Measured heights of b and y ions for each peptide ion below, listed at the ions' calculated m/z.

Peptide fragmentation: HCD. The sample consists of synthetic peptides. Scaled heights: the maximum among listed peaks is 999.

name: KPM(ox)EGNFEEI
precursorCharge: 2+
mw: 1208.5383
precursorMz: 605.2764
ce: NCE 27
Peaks
132.102 (350) [y1]
226.155 (50) [b2]
261.145 (150) [y2]
373.190 (40) [b3]
390.187 (30) [y3]
410.687 (100) [b7^2]
475.208 (170) [b8^2]
502.233 (40) [b4]
539.729 (90) [b9^2]
673.297 (350) [b6]
820.366 (599) [b7]
949.408 (999) [b8]
1078.451 (649) [b9]

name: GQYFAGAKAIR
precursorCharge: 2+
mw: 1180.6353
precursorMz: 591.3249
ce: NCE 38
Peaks
175.119 (190) [y1]
186.087 (999) [b2]
288.203 (40) [y2]
308.200 (50) [y6^2]
343.719 (110) [y7^2]
349.151 (230) [b3]
359.240 (90) [y3]
417.253 (160) [y8^2]
487.335 (130) [y4]
498.785 (60) [y9^2]
558.372 (90) [y5]
615.394 (639) [y6]
686.431 (879) [y7]
833.499 (699) [y8]
996.562 (480) [y9]

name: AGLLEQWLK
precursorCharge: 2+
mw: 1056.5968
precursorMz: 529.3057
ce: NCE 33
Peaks
129.066 (70) [b2]
147.113 (370) [y1]
242.150 (420) [b3]
260.197 (200) [y2]
446.276 (180) [y3]
574.335 (240) [y4]
703.377 (819) [y5]
816.461 (999) [y6]
929.545 (100) [y7]
986.567 (160) [y8]

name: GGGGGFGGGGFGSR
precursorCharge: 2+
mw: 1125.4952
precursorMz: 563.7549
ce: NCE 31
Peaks
115.050 (30) [b2]
172.072 (50) [b3]
175.119 (30) [y1]
229.093 (80) [b4]
262.151 (20) [y2]
286.115 (160) [b5]
319.172 (70) [y3]
421.201 (70) [y9^2]
433.183 (90) [b6]
449.712 (20) [y10^2]
466.241 (40) [y4]
478.223 (20) [y11^2]
490.204 (10) [b7]
506.733 (30) [y12^2]
523.262 (70) [y5]
535.244 (20) [y13^2]
580.284 (130) [y6]
637.305 (280) [y7]
694.327 (999) [y8]
841.395 (180) [y9]
898.417 (110) [y10]
955.438 (20) [y11]

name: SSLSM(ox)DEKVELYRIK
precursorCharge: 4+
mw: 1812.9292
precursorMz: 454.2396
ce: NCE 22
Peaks
147.113 (43) [y1]
175.071 (239) [b2]
260.197 (11) [y2]
346.726 (22) [y5^2]
393.236 (54) [y9^3]
460.782 (22) [y7^2]
480.590 (54) [y11^3]
509.601 (554) [y12^3]
547.296 (999) [y13^3]
576.306 (271) [y14^3]
579.361 (43) [y4]
589.351 (43) [y9^2]
646.864 (76) [y10^2]
692.445 (22) [y5]
720.382 (65) [y11^2]
763.898 (185) [y12^2]
821.488 (22) [y6]

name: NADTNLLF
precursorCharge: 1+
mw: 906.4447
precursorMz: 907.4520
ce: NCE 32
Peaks
186.087 (420) [b2]
301.114 (260) [b3]
402.162 (410) [b4]
516.205 (210) [b5]
629.289 (999) [b6]
742.373 (210) [b7]

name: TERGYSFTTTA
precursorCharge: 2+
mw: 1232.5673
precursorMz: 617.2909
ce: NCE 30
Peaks
191.103 (999) [y2]
292.150 (150) [y3]
347.661 (10) [b6^2]
387.199 (60) [b3]
393.198 (30) [y4]
421.196 (100) [b7^2]
444.220 (20) [b4]
471.719 (140) [b8^2]
502.246 (10) [y9^2]
522.243 (40) [b9^2]
607.283 (140) [b5]
694.315 (260) [b6]
841.384 (549) [b7]
942.432 (699) [b8]
1003.484 (20) [y9]
1043.479 (539) [b9]

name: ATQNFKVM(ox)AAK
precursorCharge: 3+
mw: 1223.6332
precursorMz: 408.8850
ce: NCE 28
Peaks
145.097 (999) [y3^2]
147.113 (530) [y1]
173.092 (591) [b2]
218.150 (224) [y2]
268.149 (82) [y5^2]
289.187 (245) [y3]
332.197 (184) [y6^2]
405.731 (428) [y7^2]
436.222 (367) [y4]
462.752 (918) [y8^2]
468.734 (41) [b8^2]
526.781 (571) [y9^2]
535.291 (591) [y5]
562.262 (20) [b5]
577.305 (918) [y10^2]
663.386 (347) [y6]
810.454 (184) [y7]
924.497 (204) [y8]
936.461 (20) [b8]

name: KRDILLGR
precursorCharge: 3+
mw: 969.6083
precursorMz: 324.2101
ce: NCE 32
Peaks
175.119 (320) [y1]
200.619 (100) [b3^2]
232.140 (529) [y2]
257.161 (70) [b4^2]
285.203 (20) [b2]
345.224 (999) [y3]
400.230 (370) [b3]
421.764 (40) [y7^2]
458.309 (210) [y4]
513.314 (120) [b4]
571.393 (50) [y5]
626.398 (40) [b5]
686.420 (30) [y6]

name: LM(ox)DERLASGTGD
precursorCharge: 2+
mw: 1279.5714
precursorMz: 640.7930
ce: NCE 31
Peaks
134.045 (289) [y1]
191.066 (866) [y2]
261.127 (266) [b2]
292.114 (355) [y3]
349.135 (133) [y4]
376.154 (89) [b3]
387.694 (44) [b6^2]
423.213 (155) [b7^2]
436.167 (222) [y5]
466.729 (155) [b8^2]
495.240 (200) [b9^2]
507.205 (44) [y6]
545.763 (178) [b10^2]
574.274 (111) [b11^2]
661.297 (155) [b5]
774.381 (200) [b6]
776.390 (67) [y8]
845.419 (733) [b7]
905.432 (222) [y9]
932.451 (422) [b8]
989.472 (555) [b9]
1020.459 (999) [y10]
1090.520 (266) [b10]
1147.541 (67) [b11]
1167.495 (222) [y11]

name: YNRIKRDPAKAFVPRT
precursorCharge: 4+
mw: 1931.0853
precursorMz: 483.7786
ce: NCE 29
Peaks
120.066 (40) [y1]
187.113 (40) [y3^2]
236.648 (20) [y4^2]
278.114 (10) [b2]
310.182 (20) [y5^2]
345.700 (20) [y6^2]
372.209 (10) [b9^3]
373.219 (999) [y3]
409.748 (60) [y7^2]
414.907 (170) [b10^3]
416.251 (30) [b6^2]
434.215 (20) [b3]
438.586 (460) [b11^3]
445.266 (10) [y8^2]
472.288 (380) [y4]
473.764 (779) [b7^2]
487.609 (170) [b12^3]
493.793 (250) [y9^2]
500.300 (10) [y13^3]
520.632 (120) [b13^3]
522.291 (10) [b8^2]
547.299 (10) [b4]
551.306 (10) [y10^2]
557.809 (270) [b9^2]
590.348 (20) [y15^3]
619.356 (400) [y5]
621.857 (529) [b10^2]
657.375 (160) [b11^2]
690.393 (230) [y6]
693.404 (10) [y12^2]
730.910 (80) [b12^2]
780.444 (20) [b13^2]
818.488 (20) [y7]
946.522 (10) [b7]